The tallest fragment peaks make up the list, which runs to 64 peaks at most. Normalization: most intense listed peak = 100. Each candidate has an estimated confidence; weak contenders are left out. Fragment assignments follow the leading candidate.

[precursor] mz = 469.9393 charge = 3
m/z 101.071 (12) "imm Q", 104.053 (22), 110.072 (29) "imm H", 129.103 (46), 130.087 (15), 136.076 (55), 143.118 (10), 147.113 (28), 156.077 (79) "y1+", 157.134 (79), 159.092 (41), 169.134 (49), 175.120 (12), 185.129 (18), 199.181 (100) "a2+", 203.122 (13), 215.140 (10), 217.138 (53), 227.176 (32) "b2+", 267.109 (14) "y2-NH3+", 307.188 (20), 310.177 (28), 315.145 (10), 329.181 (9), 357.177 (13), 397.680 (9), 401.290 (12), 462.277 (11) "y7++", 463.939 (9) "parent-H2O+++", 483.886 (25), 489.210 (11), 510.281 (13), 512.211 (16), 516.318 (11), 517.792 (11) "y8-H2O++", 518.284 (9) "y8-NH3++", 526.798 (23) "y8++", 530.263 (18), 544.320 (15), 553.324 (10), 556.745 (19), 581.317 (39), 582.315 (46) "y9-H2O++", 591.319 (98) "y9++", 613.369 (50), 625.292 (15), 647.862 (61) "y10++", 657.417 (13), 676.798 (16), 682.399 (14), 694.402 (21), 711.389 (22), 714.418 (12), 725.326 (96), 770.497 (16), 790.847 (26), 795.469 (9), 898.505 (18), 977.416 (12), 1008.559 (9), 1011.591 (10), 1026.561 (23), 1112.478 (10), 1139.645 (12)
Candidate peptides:
* LLEELERLKQH | 99%
Formula: C62H106N18O19 | Matched intensity: 32% | Bond coverage: 5 of 10 | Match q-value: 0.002 | Observed mass: 1406.796 Da | Residues the ladder does not order: L5-Q10

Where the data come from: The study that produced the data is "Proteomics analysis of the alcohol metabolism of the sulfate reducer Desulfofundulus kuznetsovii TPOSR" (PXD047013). The material is from Desulfofundulus sp. TPOSR. Conditions of this sample: strain: TPOSR (DSM 110707); genome: GCF_011393055.1; material: cells; treatment: lactate (20 mM) as electron donor; time: mid-exponential phase. Digestion of the proteins employed trypsin. MS2 spectra: HCD, acquired on Orbitrap Exploris 480.